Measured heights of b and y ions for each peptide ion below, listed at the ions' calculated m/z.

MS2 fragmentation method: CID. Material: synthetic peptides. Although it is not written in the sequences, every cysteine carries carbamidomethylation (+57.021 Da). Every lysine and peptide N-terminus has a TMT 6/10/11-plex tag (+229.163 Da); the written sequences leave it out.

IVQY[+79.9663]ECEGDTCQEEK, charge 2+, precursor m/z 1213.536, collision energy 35
343.25	7	b1
376.28	13	y1
442.32	14	b2
505.32	13	y2
569.77	3	y7²⁺
570.38	19	b3
634.36	8	y3
762.42	10	y4
813.41	16	b4
922.45	16	y5
928.85	2	y12²⁺
942.45	19	b5
1023.50	100	y6
1042.41	5	y14²⁺
1102.48	19	b6
1138.52	20	y7
1195.55	83	y8
1231.53	28	b7
1288.55	5	b8
1324.59	22	y9
1403.58	72	b9
1484.62	18	y10
1504.62	2	b10
1613.66	14	y11
1664.65	5	b11
1792.71	6	b12
1856.69	8	y12
1921.75	8	b13

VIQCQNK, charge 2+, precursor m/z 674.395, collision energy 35
329.24	97	b1
376.28	44	y1
442.32	60	b2
453.74	6	y5²⁺
490.32	25	y2
570.38	61	b3
618.38	43	y3
730.41	21	b4
778.41	73	y4
858.47	13	b5
906.47	84	y5
972.51	26	b6
1019.55	100	y6

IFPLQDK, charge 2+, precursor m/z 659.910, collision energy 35
343.25	51	b1
376.28	66	y1
415.25	3	y5²⁺
488.79	14	y6²⁺
490.32	62	b2
491.30	19	y2
587.38	2	b3
619.36	13	y3
700.46	7	b4
732.45	7	y4
828.52	12	b5
829.50	100	y5
943.55	58	b6
976.57	68	y6